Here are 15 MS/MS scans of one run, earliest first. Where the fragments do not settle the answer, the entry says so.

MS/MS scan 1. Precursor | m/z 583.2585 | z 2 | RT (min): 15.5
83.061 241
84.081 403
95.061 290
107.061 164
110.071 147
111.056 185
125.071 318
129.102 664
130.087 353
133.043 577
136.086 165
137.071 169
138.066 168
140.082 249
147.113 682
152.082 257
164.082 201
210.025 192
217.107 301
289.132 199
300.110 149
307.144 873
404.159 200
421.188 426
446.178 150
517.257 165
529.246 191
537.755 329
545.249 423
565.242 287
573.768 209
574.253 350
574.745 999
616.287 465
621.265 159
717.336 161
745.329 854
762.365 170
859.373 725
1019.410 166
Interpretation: C[Carbamidomethyl]REVAENC[Carbamidomethyl]K (0.99)
Explained peaks:
prec-NH3^2: 574.745
y2: 307.144
b6: 745.329
b7: 859.373
y1: 147.113
y1-H2O: 129.102
a1: 133.043
b5: 616.287
y3: 421.188
b4: 545.249
immonium K-NH3: 84.081
y1-NH3: 130.087
prec-H2O^2: 574.253
y3-NH3: 404.159
y2-H2O: 289.132
b8: 1019.410
a4: 517.257
a6: 717.336
y5: 621.265
b3: 446.178
b2-NH3: 300.110

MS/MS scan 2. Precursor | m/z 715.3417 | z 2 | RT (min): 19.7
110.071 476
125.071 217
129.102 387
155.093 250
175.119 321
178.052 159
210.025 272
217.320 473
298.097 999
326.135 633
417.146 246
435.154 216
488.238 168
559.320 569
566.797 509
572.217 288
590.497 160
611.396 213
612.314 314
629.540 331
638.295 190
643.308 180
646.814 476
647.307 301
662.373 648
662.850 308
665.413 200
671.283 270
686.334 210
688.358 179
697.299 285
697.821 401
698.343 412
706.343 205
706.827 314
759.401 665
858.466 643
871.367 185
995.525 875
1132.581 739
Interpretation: HC[Carbamidomethyl]HHVAEPSLSR (0.99)
Explained peaks:
b2: 298.097
y9: 995.525
y10: 1132.581
y7: 759.401
y8: 858.466
y5: 559.320
y10^2: 566.797
immonium H: 110.071
y11^2: 646.814
y1: 175.119
prec-NH3^2: 706.827
b4: 572.217
b5: 671.283
b3-H2O: 417.146
b3: 435.154
prec-H2O^2: 706.343
y11-NH3^2: 638.295
b7: 871.367
y6: 688.358

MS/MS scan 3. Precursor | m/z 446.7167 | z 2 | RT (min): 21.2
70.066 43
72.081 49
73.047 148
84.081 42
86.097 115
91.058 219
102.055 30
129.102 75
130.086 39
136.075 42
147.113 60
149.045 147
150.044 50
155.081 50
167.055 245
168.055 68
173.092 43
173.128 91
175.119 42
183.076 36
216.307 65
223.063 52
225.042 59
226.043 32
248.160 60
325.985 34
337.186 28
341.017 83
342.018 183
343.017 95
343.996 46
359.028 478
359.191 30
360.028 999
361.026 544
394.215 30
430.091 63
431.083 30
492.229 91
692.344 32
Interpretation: EASLDETK (0.90)
Explained peaks:
immonium L/I: 86.097
y4: 492.229
y1-H2O: 129.102
y2: 248.160
y1: 147.113
a2: 173.092
immonium K-NH3: 84.081
y1-NH3: 130.086
b2-H2O: 183.076
y6: 692.344
a1: 102.055
y3-H2O: 359.191

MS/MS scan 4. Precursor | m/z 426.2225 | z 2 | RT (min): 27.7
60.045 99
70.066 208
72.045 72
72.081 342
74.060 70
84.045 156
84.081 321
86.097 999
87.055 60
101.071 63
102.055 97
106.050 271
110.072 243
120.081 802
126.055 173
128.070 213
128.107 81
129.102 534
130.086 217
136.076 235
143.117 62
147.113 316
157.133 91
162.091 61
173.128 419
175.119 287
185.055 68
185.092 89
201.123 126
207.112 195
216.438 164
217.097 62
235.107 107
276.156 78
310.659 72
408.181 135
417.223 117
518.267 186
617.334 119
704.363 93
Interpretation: FSVTQNR (0.99)
Explained peaks:
immonium F: 120.081
immonium V: 72.081
y1: 175.119
a2: 207.112
y4: 518.267
immonium Q-NH3: 84.045
y5: 617.334
y3: 417.223
b2: 235.107
immonium S: 60.045
y6: 704.363
immonium T: 74.060
immonium Q: 101.071
b2-H2O: 217.097
immonium N: 87.055

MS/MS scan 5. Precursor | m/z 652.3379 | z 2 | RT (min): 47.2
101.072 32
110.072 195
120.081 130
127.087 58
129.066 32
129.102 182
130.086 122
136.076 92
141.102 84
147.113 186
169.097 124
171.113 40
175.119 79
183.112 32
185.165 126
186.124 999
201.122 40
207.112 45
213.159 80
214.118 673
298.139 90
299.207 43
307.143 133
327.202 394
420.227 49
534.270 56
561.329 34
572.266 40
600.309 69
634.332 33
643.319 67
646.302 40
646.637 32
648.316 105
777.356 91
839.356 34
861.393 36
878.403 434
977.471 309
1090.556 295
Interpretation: NVLVTENNLC[Carbamidomethyl]K (0.99)
Explained peaks:
a2: 186.124
b2: 214.118
y7: 878.403
b3: 327.202
y8: 977.471
y9: 1090.556
y1: 147.113
y1-H2O: 129.102
y2: 307.143
int. VL-CO: 185.165
y1-NH3: 130.086
y5: 648.316
y6: 777.356
int. VL: 213.159
y4: 534.270
y3: 420.227
a3: 299.207
int. VT: 201.122
int. VT-H2O: 183.112

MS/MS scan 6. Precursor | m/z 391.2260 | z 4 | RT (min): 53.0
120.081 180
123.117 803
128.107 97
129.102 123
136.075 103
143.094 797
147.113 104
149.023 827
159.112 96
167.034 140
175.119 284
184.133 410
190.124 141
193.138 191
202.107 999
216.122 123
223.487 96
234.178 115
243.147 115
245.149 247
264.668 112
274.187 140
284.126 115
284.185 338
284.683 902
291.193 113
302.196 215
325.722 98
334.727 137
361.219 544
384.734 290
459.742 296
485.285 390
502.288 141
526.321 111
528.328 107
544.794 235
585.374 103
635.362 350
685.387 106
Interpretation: LDRLHPEGLGLSVR (0.90)
Explained peaks:
y3: 361.219
b5: 635.362
b8^2: 459.742
y1: 175.119
b10^2: 544.794
y2: 274.187
b13-H2O^2: 685.387

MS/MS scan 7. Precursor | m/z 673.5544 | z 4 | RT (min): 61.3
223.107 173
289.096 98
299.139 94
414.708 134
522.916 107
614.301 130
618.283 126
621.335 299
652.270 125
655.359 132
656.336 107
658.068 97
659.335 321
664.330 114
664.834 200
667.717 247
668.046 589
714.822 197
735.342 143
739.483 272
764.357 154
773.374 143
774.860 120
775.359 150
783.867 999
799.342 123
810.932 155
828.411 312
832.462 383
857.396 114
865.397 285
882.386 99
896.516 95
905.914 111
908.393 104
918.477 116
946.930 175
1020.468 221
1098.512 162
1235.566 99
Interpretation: YSAGC[Carbamidomethyl]IFYYPSFHSTHNPSQAEK (0.90)
Explained peaks:
y14^2: 783.867
y6: 659.335
y15^2: 865.397
y17^2: 1020.468
y16^2: 946.930
a2: 223.107
y10: 1098.512
y14-NH3^2: 775.359
y13^2: 735.342
y7: 773.374
y11^2: 618.283
b6: 652.270
b7: 799.342
y14-H2O^2: 774.860
y14^3: 522.916
y11: 1235.566
b15-H2O^2: 882.386
int. AGC[Carbamidomethyl]: 289.096

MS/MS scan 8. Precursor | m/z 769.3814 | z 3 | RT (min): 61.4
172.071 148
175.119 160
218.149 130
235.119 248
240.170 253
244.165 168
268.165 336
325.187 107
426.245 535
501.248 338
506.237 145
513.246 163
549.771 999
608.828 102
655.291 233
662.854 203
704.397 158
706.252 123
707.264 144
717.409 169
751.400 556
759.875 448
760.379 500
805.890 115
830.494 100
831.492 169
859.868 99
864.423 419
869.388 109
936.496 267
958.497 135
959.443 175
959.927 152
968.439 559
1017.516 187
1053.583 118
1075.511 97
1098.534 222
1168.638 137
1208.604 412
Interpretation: GNTPVQVHFLDPHC[Carbamidomethyl]SASLAGAK (0.90)
Explained peaks:
y11^2: 549.771
y9: 864.423
b11: 1208.604
y10^2: 501.248
y11: 1098.534
y19^2: 1017.516
int. HFLD: 513.246
y8: 704.397
b2: 172.071
y2: 218.149
y15^2: 805.890
int. PVQ: 325.187

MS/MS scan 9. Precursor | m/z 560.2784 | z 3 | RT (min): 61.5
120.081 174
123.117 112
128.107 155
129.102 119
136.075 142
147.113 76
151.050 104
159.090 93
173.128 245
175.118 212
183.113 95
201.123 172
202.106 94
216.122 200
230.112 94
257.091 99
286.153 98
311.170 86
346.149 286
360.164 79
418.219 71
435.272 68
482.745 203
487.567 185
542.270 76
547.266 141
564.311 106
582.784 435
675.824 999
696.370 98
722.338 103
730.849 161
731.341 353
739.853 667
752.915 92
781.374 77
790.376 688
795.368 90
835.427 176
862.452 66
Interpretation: VTQWAEERDELFR (0.99)
Explained peaks:
y10^2: 675.824
y12^2: 790.376
y11^2: 739.853
y9^2: 582.784
y11-NH3^2: 731.341
a2: 173.128
y1: 175.118
y7^2: 482.745
immonium F: 120.081
b2: 201.123
y11-H2O^2: 730.849
y8^2: 547.266
y4: 564.311
int. ER: 286.153
b2-H2O: 183.113
int. TQ: 230.112
immonium W: 159.090
b3-H2O: 311.170
y12-H2O^2: 781.374
y6^2: 418.219
y3: 435.272

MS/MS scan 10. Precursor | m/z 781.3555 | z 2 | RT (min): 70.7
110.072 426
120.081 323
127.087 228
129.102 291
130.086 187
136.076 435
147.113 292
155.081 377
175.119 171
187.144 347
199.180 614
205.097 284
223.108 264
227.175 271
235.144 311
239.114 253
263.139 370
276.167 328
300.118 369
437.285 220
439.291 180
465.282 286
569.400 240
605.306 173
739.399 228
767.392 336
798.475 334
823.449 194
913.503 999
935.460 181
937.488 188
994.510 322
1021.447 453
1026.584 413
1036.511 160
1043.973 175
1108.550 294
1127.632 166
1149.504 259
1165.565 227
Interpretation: SPDLQGSWQWSDR (0.90)
Explained peaks:
y8: 1021.447
b3: 300.118
y9: 1149.504
y1: 175.119

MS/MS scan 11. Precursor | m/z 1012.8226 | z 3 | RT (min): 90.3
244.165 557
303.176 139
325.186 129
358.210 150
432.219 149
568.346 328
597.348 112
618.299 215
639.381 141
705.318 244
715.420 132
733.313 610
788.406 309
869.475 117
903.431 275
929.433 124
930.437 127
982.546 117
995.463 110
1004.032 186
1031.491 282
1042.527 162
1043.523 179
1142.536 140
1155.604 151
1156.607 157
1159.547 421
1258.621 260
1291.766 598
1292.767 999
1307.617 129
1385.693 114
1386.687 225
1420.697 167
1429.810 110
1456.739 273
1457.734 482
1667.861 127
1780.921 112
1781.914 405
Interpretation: TVEDYQTLNKDIETQVQQDGLWEAGR (0.90)
Explained peaks:
y10: 1159.547
y7: 788.406
y9: 1031.491
y8: 903.431
y11: 1258.621
y12: 1386.687
y5: 618.299
b12: 1420.697
y4: 432.219
y10-NH3: 1142.536
y3: 303.176
b11: 1307.617

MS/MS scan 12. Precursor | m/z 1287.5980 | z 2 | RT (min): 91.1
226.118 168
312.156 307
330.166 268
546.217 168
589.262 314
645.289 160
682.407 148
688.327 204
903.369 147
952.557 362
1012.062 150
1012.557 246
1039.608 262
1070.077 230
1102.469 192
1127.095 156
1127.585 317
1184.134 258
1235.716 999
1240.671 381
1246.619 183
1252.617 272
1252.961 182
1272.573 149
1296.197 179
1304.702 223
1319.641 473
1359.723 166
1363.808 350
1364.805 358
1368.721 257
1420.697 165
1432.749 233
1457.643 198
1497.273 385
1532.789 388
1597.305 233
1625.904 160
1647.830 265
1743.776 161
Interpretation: SVSDSILEC[Carbamidomethyl]YTPAQTTSDEFPVK (0.60); or anything else (0.40)
Explained peaks:
y12: 1319.641
y13: 1420.697
y15: 1743.776

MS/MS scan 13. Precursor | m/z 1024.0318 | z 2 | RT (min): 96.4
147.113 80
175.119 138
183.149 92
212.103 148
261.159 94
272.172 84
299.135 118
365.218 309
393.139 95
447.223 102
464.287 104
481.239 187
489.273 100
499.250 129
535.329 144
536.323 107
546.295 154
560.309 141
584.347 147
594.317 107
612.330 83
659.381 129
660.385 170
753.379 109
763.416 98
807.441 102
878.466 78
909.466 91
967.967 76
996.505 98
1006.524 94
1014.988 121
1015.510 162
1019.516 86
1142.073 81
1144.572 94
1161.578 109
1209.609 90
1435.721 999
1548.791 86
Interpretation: LPNSSLPEGFELYSQLPR (0.90)
Explained peaks:
y12: 1435.721
b5-H2O: 481.239
prec-NH3^2: 1015.510
int. PN: 212.103
y1: 175.119
b5: 499.250
int. PNS: 299.135
b6-H2O: 594.317
int. GFEL: 447.223
y6: 763.416
a2: 183.149
y10: 1209.609
y13: 1548.791
y2: 272.172
b6: 612.330

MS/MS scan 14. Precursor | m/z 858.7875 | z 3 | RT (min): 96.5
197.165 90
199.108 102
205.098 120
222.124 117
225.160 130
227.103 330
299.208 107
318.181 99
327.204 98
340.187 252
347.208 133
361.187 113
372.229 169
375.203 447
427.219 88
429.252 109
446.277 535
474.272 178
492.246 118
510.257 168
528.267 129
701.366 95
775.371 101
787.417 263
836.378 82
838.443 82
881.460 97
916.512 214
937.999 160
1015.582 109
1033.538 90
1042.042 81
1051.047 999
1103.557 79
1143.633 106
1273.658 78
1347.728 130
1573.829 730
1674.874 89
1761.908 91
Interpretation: GLFGVPELSTPEGFQVAQEEALKK (0.90)
Explained peaks:
y19^2: 1051.047
y14: 1573.829
a5: 446.277
b4: 375.203
int. PE: 227.103
y14^2: 787.417
int. PEL: 340.187
y8: 916.512
b5: 474.272
y17^2: 937.999
a4: 347.208
y12: 1347.728
int. PELST: 528.267
int. FG: 205.098
y9: 1015.582
y10: 1143.633
int. TP: 199.108
b3: 318.181
y16^2: 881.460
y16: 1761.908
y15: 1674.874
int. PELS: 427.219
y19-H2O^2: 1042.042

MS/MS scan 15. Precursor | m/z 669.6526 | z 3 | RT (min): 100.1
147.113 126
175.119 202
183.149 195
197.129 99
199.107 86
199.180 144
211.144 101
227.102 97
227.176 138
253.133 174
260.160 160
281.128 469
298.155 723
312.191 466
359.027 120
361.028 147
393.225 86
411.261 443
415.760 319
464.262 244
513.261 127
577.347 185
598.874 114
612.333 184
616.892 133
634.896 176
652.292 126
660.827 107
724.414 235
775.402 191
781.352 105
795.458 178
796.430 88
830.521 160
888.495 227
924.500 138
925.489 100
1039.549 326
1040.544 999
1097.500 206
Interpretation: [Gln->pyro-Glu]-QPVSQEESSQEAFIAFAR (0.90)
Explained peaks:
y4: 464.262
y6: 724.414
y1: 175.119
y5: 577.347
y7: 795.458
y8: 924.500
b6: 652.292
y3: 393.225

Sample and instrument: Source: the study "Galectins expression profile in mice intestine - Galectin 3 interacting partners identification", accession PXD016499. The material is from Mus musculus. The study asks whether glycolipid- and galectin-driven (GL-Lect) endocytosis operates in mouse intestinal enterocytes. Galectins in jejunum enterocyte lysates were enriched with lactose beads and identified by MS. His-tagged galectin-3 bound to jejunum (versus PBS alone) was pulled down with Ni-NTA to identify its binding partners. Conditions of this sample: strain: C57BL/6; material: jejunum enterocytes. Proteins were cut into peptides with trypsin. For these spectra the fragmentation method was HCD.